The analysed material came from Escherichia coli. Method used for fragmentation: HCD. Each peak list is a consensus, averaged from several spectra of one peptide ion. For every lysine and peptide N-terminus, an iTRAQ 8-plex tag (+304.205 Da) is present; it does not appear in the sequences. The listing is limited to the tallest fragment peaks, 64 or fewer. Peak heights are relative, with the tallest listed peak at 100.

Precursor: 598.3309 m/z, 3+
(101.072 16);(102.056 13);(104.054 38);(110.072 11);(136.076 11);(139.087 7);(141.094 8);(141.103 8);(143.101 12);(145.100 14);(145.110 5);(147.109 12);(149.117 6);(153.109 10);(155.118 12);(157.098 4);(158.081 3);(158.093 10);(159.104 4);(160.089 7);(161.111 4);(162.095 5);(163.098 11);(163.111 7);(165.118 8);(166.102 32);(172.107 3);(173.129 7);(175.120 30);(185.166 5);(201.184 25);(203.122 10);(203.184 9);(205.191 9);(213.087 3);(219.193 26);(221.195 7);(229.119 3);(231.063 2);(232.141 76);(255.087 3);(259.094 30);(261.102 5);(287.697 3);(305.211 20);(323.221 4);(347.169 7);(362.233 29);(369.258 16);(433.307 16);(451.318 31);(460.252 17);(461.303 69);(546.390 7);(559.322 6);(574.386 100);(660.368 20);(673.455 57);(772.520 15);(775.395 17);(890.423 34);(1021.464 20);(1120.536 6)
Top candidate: GVLVVMN(+0.98)DTVLDGR
Assignment confidence: firm, 99%
Modified residues: deamidation on N7
Chemical formula: C70[13C]7H133N20[15N]O25S
Monoisotopic mass: 1791.9707 Da
Backbone bonds with an ion: 13 of 13
Protein: L-asparaginase 2 (ansB, P00805)
Organism: Escherichia coli
Peaks accounted for: 104.054: imm M, 158.093: y1-NH3, 175.120: y1, 229.119: internal-LD, 231.063: internal-N(+0.98)D, 232.141: y2, 305.211: tag ion, 347.169: y3, 362.233: b1, 433.307: a2, 460.252: y4, 461.303: b2, 546.390: a3, 559.322: y5, 574.386: b3, 660.368: y6, 673.455: b4, 772.520: b5, 775.395: y7, 890.423: y8, 1021.464: y9, 1120.536: y10